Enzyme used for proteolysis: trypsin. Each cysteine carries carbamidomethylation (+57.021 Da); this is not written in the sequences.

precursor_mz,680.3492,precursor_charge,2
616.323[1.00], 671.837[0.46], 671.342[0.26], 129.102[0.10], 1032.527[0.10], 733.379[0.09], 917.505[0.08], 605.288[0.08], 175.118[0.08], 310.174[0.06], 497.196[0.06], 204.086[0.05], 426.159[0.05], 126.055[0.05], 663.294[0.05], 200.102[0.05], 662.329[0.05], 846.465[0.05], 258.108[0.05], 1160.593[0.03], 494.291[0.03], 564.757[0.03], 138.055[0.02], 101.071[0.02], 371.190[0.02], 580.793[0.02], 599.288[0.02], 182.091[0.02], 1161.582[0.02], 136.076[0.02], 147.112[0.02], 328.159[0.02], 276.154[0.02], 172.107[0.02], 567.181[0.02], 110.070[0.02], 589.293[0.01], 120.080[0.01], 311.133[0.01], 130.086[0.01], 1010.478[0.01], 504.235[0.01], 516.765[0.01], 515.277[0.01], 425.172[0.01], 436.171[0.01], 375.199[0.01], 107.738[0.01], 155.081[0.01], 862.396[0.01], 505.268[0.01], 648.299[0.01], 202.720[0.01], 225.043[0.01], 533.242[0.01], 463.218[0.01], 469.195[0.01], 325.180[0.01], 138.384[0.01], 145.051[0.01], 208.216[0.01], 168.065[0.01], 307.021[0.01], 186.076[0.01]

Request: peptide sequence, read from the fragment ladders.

The precursor, m/z 680.3492 with charge state 2+, has neutral mass 1358.684 Da.

Here is the y series, read from the C-terminus and starting from water plus a proton (19.018):
y1 175.118: +156.100 = R
y3 375.199: +200.081 = a gap that could be A + E
y4 504.235: +129.036 = E
y5 605.288: +101.053 = T
y6 733.379: +128.091 = K
y7 846.465: +113.086 = L/I
y8 917.505: +71.040 = A
y9 1032.527: +115.022 = D
y10 1160.593: +128.066 = Q
Difference between MH+ and the last y ion: 199.10 = a gap that could be A + Q

Beginning at a proton (1.007), read the b ions from the N-terminus:
b2 200.102: +199.095 = a gap that could be A + Q
b3 328.159: +128.057 = Q

Putting the steps together: <199.095>QDALKTE<200.081>R. This is not a full sequence. I and L are not distinguished.

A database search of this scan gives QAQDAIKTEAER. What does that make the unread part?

QA weighs 199.096, for the gap of 199.095.
AE weighs 200.080, for the gap of 200.081.
The whole peptide comes to 1358.679 Da, against 1358.684 measured.

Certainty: 0.99
Explained peaks: y11^2+ at 616.32, prec-17^2+ at 671.84, prec-18^2+ at 671.34, y9 at 1032.53, y6 at 733.38, y8 at 917.51, y5 at 605.29, y1 at 175.12, b5-17 at 497.20, b4-17 at 426.16, b2 at 200.10, y7 at 846.47, y10 at 1160.59, a1 at 101.07, y10^2+ at 580.79, b2-18 at 182.09, b3 at 328.16, a2 at 172.11, b3-17 at 311.13, y4 at 504.24, y9^2+ at 516.77, b4-18 at 425.17, y3 at 375.20